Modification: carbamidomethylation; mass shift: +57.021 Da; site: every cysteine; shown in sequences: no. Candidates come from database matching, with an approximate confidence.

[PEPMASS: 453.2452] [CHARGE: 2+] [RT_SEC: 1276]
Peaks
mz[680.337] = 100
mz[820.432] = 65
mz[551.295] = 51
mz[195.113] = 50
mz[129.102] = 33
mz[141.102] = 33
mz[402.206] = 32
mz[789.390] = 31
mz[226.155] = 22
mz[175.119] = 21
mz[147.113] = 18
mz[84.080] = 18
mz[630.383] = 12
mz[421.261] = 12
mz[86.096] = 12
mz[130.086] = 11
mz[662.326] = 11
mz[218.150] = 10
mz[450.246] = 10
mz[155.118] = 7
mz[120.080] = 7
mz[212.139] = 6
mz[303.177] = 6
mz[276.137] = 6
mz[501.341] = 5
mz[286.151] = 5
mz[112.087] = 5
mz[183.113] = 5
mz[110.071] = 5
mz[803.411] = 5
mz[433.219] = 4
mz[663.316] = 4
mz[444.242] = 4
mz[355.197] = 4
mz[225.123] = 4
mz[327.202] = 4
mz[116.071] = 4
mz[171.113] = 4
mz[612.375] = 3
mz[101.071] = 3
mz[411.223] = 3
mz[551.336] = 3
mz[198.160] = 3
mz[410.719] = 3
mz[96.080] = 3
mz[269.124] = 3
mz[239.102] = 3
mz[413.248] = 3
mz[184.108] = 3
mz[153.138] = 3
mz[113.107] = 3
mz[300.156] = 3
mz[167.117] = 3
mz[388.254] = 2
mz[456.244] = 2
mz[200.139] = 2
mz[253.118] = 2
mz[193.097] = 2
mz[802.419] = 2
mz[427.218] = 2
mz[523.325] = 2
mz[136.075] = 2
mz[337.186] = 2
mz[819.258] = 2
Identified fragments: 175.119 y1 +R | 303.177 y2 +Q | 450.246 y3 +F | 551.295 y4 +T | 680.337 y5 +E | 226.155 b2 +[Delta:H(2)C(2)]-AK | 355.197 b3 +E | 456.244 b4 +T | 286.151 y2-NH3 | 433.219 y3-NH3 | 662.326 y5-H2O | 337.186 b3-H2O | 198.160 a2 | 327.202 a3 | 444.242 p-H2O^2 | 84.080 Imm-K-NH3 | 101.071 Imm-Q | 112.087 Imm-R-NH3 | 120.080 Imm-F
Hits: {"[Delta:H(2)C(2)]-AKETFQR": "80%"}

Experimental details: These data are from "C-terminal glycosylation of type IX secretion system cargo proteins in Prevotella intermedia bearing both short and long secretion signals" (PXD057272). Source organism: Prevotella intermedia ATCC 25611 = DSM 20706. Cleavage enzyme: trypsin. The spectra were recorded on Orbitrap Fusion Lumos.